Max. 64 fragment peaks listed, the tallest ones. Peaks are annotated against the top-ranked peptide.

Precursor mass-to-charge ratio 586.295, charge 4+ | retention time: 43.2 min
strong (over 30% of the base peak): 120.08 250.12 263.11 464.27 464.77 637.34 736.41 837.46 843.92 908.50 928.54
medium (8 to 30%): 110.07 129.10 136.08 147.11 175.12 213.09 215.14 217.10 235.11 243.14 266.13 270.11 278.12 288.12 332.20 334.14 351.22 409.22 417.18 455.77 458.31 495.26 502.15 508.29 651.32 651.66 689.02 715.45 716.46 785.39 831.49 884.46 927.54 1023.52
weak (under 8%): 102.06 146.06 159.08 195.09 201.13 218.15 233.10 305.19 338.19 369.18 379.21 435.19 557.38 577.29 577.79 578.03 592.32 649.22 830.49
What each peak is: Imm-H (110.07) | Imm-F (120.08) | y1-H2O (129.10) | Imm-Y (136.08) | y1 (147.11) | a2 (250.12) | b2 (278.12) | y3 (305.19) | y10²⁺ (592.32) | y17³⁺ (651.32) | y17³⁺+i (651.66) | y18³⁺ (689.02) | y14²⁺ (843.92)
Hits:
- NYLAGHPYQDVTRPFYDASK	0.90
Modifications: none | Matched intensity: 22% | Bonds covered: 6 of 19 | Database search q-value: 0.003 | Species: Carnobacterium divergens | Measured neutral mass: 2341.151 Da
Probable second peptide in the scan: FDATVEVAYR (2+), giving y1 (175.12) | b2 (263.11) | b3 (334.14) | y2 (338.19) | y3 (409.22) | b4 (435.19) | y4 (508.29) | y5 (637.34) | y6 (736.41) | y7 (837.46) | y8 (908.50) | y9 (1023.52)

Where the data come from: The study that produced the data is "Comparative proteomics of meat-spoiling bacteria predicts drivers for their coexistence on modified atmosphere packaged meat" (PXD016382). Sample details: material: bacterial cells; medium: meat simulation medium; time: exponential growth phase. Protease for the digest: trypsin. The mass spectrometer used was Q Exactive HF-X, with HCD as the fragmentation method.